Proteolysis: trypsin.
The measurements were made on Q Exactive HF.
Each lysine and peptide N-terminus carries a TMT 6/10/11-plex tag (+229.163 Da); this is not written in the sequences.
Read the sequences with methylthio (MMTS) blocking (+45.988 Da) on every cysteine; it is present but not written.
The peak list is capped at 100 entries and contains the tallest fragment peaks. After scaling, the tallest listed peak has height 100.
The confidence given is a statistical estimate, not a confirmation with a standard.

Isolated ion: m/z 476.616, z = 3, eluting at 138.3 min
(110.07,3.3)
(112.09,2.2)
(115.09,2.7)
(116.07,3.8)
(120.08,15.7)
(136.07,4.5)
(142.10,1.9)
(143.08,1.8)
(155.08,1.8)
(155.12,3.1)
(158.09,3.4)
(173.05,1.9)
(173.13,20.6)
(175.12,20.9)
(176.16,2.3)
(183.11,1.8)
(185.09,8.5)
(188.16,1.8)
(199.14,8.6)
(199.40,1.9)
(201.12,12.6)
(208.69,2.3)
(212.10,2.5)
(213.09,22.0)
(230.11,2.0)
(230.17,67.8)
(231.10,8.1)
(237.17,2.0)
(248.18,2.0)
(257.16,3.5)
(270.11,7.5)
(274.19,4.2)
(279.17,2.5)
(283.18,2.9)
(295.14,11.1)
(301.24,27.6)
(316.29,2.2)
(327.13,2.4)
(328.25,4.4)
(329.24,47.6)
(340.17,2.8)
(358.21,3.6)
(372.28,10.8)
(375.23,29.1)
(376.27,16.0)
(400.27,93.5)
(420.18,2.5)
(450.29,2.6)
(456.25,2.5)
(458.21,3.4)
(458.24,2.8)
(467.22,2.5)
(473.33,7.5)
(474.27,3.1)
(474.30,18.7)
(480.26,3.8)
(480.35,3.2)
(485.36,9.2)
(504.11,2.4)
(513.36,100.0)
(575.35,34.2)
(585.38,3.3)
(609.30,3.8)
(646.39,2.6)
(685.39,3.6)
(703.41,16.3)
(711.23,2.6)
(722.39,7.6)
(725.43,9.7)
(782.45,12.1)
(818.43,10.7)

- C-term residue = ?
  Arginine (R)

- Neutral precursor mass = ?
  From (m/z − 1.00728) × 3 we get 1426.826 Da.

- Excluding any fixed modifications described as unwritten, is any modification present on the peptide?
  None.

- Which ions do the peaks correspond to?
  - 112.09: R-17 immonium
- 158.09: y1-17
- 173.05: int(DG)
- 173.13: int(TV-28)
- 175.12: y1
- 183.11: int(TV-18)
- 185.09: int(PD-28)
- 201.12: int(TV)
- 212.10: int(GAT-18)
- 213.09: int(PD)
- 230.11: int(GAT)
- 230.17: whole tag
- 257.16: y2-17
- 270.11: int(PDG)
- 274.19: y2
- 279.17: y5-18^2
- 301.24: a1
- 329.24: b1
- 358.21: y3-17
- 372.28: a2
- 375.23: y3
- 400.27: b2
- 458.24: y9^2
- 474.30: y4
- 485.36: a3
- 513.36: b3
- 575.35: y5
- 646.39: y6
- 685.39: y7-18
- 703.41: y7
- 725.43: b5
- 782.45: b6
- 818.43: y8

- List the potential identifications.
  VALPDGATVTVR (high)

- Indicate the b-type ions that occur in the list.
  b1, b2, b3, b5 and b6.

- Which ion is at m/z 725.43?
  The ion at m/z 725.43 is b5, corresponding to the first 5 residues (VALPD), charge 1+.